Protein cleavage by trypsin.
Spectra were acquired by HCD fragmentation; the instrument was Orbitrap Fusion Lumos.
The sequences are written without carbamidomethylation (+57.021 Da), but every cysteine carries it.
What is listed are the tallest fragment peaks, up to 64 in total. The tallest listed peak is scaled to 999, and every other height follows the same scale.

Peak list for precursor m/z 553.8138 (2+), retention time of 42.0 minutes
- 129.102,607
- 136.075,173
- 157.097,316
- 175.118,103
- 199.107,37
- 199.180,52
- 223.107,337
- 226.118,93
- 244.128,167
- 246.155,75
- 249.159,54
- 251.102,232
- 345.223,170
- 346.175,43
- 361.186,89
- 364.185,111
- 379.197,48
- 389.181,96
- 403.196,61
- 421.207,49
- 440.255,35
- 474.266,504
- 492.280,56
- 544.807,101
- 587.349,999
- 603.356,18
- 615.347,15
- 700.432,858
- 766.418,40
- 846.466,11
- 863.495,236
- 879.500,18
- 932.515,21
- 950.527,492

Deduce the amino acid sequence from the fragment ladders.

Precursor m/z = 553.8138, charge = 2+, neutral mass = 1105.613 Da.

Take water plus a proton (19.018) as the start and read the y series from the C-terminus:
y1 175.118: +156.100 = R
y2 246.155: +71.037 = A
y3 345.223: +99.068 = V
y4 474.266: +129.043 = E
y5 587.349: +113.083 = L/I
y6 700.432: +113.083 = L/I
y7 863.495: +163.063 = Y
y8 950.527: +87.032 = S
Subtracting the last y ion from MH+: 156.09 = maybe R, or G + V; order not shown

b series, reading in from the N-terminus, initial value a proton (1.007):
b 157.097: +156.090 = maybe R, or G + V; order not shown
b 244.128: +87.031 = S

The steps fix <gap 156.090>SYLLEVAR, where a mass stands for residues that they leave open. L is written for L/I.

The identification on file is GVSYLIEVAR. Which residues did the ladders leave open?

Gap 156.090 -> GV (156.090)
The whole peptide comes to 1105.613 Da, against 1105.613 measured.

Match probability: 99%
Peak identities: 129.102 a2; 136.075 imm. Y; 157.097 b2; 175.118 y1; 223.107 SY-CO internal; 226.118 b3-H2O; 244.128 b3; 246.155 y2; 251.102 SY internal; 345.223 y3; 346.175 SYL-H2O internal; 364.185 SYL internal; 389.181 b4-H2O; 474.266 y4; 544.807 parent-H2O 2+; 587.349 y5; 615.347 b6-H2O; 700.432 y6; 846.466 y7-NH3; 863.495 y7; 950.527 y8